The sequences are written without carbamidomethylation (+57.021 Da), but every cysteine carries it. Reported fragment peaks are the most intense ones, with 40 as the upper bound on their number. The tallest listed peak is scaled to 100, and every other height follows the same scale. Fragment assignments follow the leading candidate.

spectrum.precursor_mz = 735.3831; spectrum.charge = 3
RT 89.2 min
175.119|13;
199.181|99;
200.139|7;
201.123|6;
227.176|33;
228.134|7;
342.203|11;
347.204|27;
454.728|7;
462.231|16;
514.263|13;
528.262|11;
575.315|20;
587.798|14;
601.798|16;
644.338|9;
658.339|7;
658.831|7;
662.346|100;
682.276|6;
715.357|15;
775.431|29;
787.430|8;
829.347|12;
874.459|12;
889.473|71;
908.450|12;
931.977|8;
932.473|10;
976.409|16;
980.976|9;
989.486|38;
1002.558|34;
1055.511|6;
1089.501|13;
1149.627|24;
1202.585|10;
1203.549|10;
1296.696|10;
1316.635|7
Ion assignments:
- y1, 175.119
- a2, 199.181
- int(IN-CO), 200.139
- int(IS), 201.123
- b2, 227.176
- int(IN), 228.134
- b3, 342.203
- y3, 347.204
- b8 2+, 454.728
- y4, 462.231
- b9 2+, 528.262
- y5, 575.315
- b10 2+, 601.798
- y6-H2O, 644.338
- b11 2+, 658.339
- y6, 662.346
- b12 2+, 715.357
- y7, 775.431
- y15 2+, 874.459
- y8, 889.473
- b8, 908.450
- y16 2+, 931.977
- y16 2+ isotope, 932.473
- y17-NH3 2+, 980.976
- y17 2+, 989.486
- y9, 1002.558
- b9, 1055.511
- y10, 1149.627
- b10, 1202.585
- y11, 1296.696
Proposed sequence: LLDDGKEHFFINISLDTAR
Chance of being right: 99%
Other contenders: nothing close
Mods: none; Theoretical neutral mass: 2203.1273 Da; Mass error: +0.1 ppm; Source protein: Uncharacterized protein YncE (yncE, Q8X9X2); Location: 224-242; Organism: Escherichia coli; Neutral mass: 2203.127 Da; Residues the ladder does not order: G5-H8, T17-A18

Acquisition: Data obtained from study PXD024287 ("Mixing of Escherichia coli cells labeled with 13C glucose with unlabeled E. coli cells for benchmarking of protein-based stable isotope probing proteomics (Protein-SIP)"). Organism: Escherichia coli. Benchmark for protein-based stable isotope probing (Protein-SIP) algorithms. Escherichia coli was grown to near-complete labeling on M9 glucose in which 1% or 10% of the glucose was single-carbon (13C2) or fully labeled (13C1-6) 13C glucose, in triplicate cultures. Labeled cells were then mixed with unlabeled cells at fixed ratios (50% to 99% unlabeled) to test quantification of partial labeling. Sample details: strain: K-12; material: cell pellet; medium: M9 minimal medium with glucose. Proteins were proteolysed with trypsin. Instrument used: Q Exactive Plus. Fragmentation used: HCD.